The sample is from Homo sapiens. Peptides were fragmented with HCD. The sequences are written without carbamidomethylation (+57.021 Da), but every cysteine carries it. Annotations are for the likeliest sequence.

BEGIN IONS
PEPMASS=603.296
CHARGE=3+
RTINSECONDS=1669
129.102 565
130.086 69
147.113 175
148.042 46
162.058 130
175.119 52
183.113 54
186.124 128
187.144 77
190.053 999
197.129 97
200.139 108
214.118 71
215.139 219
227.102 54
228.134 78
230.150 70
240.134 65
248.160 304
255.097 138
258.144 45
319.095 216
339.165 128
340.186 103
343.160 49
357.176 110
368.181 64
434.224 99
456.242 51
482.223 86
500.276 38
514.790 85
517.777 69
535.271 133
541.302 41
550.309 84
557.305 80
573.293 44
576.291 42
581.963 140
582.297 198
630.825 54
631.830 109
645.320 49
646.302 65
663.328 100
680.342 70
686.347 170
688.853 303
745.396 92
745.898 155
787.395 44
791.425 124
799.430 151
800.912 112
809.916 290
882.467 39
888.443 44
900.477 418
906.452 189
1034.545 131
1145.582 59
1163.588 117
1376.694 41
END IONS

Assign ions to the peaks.
ion	m/z
b1	190.053
y1-H2O	129.102
y2	248.160
y12 2+	688.853
y14 2+	809.916
b2	319.095
y10 2+	582.297
y8	906.452
y1	147.113
y13 2+ isotope	745.898
precursor-CH4SO 3+	581.963
b2-CH4SO	255.097
y5	535.271
y9	1034.545
a1	162.058
int(NV-CO)	186.124
int(EIN-H2O)	339.165
y7	791.425
y10	1163.588
y14-H2O 2+	800.912
int(EIN)	357.176
y11 2+	631.830
int(IN-CO)	200.139
y6	663.328
y4	434.224
y13 2+	745.396
b4-CH4SO	482.223
int(IN)	228.134
int(NV)	214.118
y12-NH3 2+	680.342
y2-H2O	230.150
y9 2+	517.777
y1-NH3	130.086
y6-NH3	646.302
int(EK-H2O)	240.134
b3-CH4SO	368.181
y10-H2O	1145.582
int(EINV)	456.242
y6-H2O	645.320
int(NVE)	343.160
int(EK)	258.144
y8-H2O	888.443
y10-H2O 2+	573.293
y12	1376.694

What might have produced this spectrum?
#1 (ac)-M(ox)EINVEKDKQTGETK: confident

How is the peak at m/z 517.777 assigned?
m/z 517.777 = y9 2+; the last 9 residues (KDKQTGETK), charge 2+.

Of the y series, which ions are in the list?
y1, y2, y4, y5, y6, y7, y8, y9, y10, y11, y12, y13 and y14.

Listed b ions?
b1 and b2.

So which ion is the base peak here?
What appears at m/z 190.053 is b1, namely the first residue (M), charge 1+.